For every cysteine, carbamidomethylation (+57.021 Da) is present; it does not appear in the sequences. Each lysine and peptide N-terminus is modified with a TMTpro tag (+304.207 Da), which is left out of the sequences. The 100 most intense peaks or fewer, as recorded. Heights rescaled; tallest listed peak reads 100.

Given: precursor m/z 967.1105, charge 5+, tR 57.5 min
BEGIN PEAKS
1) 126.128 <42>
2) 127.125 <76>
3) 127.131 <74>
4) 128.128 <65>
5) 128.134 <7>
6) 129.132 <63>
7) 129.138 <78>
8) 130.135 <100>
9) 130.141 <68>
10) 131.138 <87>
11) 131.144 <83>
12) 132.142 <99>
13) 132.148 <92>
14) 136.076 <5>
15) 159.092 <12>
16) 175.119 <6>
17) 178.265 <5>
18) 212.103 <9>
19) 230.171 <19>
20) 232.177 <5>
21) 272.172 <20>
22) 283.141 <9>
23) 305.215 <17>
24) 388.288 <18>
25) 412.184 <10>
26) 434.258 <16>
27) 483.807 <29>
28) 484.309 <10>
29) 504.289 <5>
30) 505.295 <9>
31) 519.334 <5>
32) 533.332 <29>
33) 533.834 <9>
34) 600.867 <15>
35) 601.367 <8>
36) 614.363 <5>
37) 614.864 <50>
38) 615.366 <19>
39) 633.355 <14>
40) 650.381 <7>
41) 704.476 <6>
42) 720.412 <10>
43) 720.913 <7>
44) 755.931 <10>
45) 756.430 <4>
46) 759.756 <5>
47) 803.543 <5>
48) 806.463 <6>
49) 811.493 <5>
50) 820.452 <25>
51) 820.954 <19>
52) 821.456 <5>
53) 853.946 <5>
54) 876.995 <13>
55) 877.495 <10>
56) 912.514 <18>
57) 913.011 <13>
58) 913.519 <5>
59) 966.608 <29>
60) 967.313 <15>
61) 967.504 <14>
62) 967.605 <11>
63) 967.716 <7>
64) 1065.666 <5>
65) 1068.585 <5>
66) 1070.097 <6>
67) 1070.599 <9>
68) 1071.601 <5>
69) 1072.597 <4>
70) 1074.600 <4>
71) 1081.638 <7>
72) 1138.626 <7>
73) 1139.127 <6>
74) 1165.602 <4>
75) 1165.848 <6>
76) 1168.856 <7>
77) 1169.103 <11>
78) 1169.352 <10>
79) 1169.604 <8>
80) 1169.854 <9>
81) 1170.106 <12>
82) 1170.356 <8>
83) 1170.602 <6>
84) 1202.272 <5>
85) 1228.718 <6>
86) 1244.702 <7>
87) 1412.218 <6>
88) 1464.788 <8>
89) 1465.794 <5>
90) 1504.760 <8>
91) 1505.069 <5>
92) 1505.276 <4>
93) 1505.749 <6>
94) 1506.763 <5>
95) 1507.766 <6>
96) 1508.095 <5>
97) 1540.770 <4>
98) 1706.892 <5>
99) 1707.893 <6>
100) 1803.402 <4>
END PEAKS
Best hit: EAQKYPNAELAWCQEEHKNQGYYDYVKPR (confidence 0.99)
Monoisotopic mass: 4830.4970 Da
Bonds covered: 21 of 28
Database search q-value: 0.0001
From protein: 2-oxoglutarate dehydrogenase complex component E1 (Ogdh, Q60597)
Position in protein: 944-972
Neutral mass: 4830.516 Da
Annotation: 130.135 [tag reporter] | 132.142 [tag reporter] | 132.148 [tag reporter] | 131.138 [tag reporter] | 131.144 [tag reporter] | 129.138 [tag reporter] | 127.125 [tag reporter] | 127.131 [tag reporter] | 130.141 [tag reporter] | 128.128 [tag reporter] | 129.132 [tag reporter] | 614.864 [b5^2] | 126.128 [tag reporter] | 533.332 [b4^2] | 483.807 [y5^2] | 820.452 [b9^2] | 272.172 [y2] | 820.954 [b9^2+i] | 615.366 [b5^2+i] | 912.514 [b11^2] | 305.215 [intact tag] | 434.258 [b1] | 633.355 [b3] | 876.995 [b10^2] | 913.011 [b11^2+i] | 159.092 [Imm-W] | 755.931 [b8^2] | 877.495 [b10^2+i] | 412.184 [PNAE internal] | 720.412 [b7^2] | 484.309 [y5^2+i] | 533.834 [b4^2+i] | 1070.599 [y12^2+i] | 212.103 [PN internal] | 283.141 [PNA internal] | 505.295 [b2] | 1464.788 [y9] | 1504.760 [y18^2] | 1244.702 [y7] | 128.134 [tag reporter] | 1081.638 [y6] | 1138.626 [y13^2] | 720.913 [b7^2+i] | 704.476 [y3] | 1070.097 [y12^2] | 1139.127 [y13^2+i] | 1707.893 [y11+i] | 1228.718 [b5] | 175.119 [y1] | 1465.794 [y9+i] | 1706.892 [y11] | 136.076 [Imm-Y] | 803.543 [y4] | 821.456 [b9^2+2i] | 1065.666 [b4] | 913.519 [b11^2+2i] | 853.946 [y11^2] | 756.430 [b8^2+i]

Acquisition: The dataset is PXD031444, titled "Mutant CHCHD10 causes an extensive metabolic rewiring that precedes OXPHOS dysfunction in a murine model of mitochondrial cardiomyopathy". Derived from Mus musculus. The sample: material: heart. The protein sample was treated with trypsin for digestion. The instrument was Orbitrap Fusion Lumos, and the fragmentation method was HCD.